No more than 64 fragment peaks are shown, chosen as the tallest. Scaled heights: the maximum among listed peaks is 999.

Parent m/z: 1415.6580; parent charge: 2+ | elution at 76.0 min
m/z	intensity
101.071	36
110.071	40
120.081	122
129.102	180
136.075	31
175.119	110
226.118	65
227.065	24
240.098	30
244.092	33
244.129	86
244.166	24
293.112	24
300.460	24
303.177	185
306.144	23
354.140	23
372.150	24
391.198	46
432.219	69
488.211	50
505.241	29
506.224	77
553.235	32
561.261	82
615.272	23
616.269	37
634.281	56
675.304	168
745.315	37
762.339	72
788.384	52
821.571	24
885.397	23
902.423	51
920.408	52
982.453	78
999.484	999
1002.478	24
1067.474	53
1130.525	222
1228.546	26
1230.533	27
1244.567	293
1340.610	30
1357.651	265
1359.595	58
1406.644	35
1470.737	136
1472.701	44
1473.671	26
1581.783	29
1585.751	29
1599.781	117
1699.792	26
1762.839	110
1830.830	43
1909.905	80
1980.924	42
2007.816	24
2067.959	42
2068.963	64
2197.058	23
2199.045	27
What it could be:
  FN[+0.9840]KDQQSAFYEILNMPNLNEEQR picked at isotope +1 (90%)
Formula: C123H185N33O42S
Theoretical neutral mass: 2828.3076 Da
Intensity explained: 83%
From protein: Immunoglobulin G-binding protein A (spa, P38507)
Order not shown by the fragments: F1-K3, S7-A8
Peak identities:
y1: 175.119
y2: 303.177
y3: 432.219
y4: 561.261
y5: 675.304
y6: 788.384
y7: 902.423
y8: 999.484
y9: 1130.525
y10: 1244.567
y11: 1357.651
y12: 1470.737
y13: 1599.781
y14: 1762.839
y15: 1909.905
y17: 2067.959
b3: 391.198
b4: 506.224
b5: 634.281
b6: 762.339
b8: 920.408
b9: 1067.474
b10: 1230.533
b13: 1585.751
b14: 1699.792
b15: 1830.830
y7-NH3: 885.397
y8-NH3: 982.453
b4-H2O: 488.211
b5-H2O: 616.269
b6-NH3: 745.315
p-NH3 2+: 1406.644
int DQ: 244.092
int N[+0.9840]K: 244.129
int YE: 293.112
int SAF: 306.144
int DQQ: 372.150
immonium Q: 101.071
immonium F: 120.081
immonium Y: 136.075
y17 iso1: 2068.963

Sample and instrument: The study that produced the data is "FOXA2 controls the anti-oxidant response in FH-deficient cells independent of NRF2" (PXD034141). The sample was prepared from Mus musculus. The study examines how loss of fumarate hydratase (Fh1) and fumarate accumulation remodel chromatin and identifies FOXA2 as a regulator of anti-oxidant genes independent of NRF2. FOXA2 interactors were identified by RIME (rapid immunoprecipitation mass spectrometry of endogenous proteins) in Fh1 floxed control and Fh1-deficient mouse cells, with normal IgG pull-downs as controls, in triplicate. The sample: strain: Fh1fl/fl cell line; material: cells; genotype: wild type (Fh1 floxed); treatment: normal IgG pull-down; time: 48 hours culture; extract: RIME immunoprecipitation, on-bead tryptic digest. Digested with trypsin. The measurements used Q Exactive HF as the mass spectrometer and HCD for fragmentation.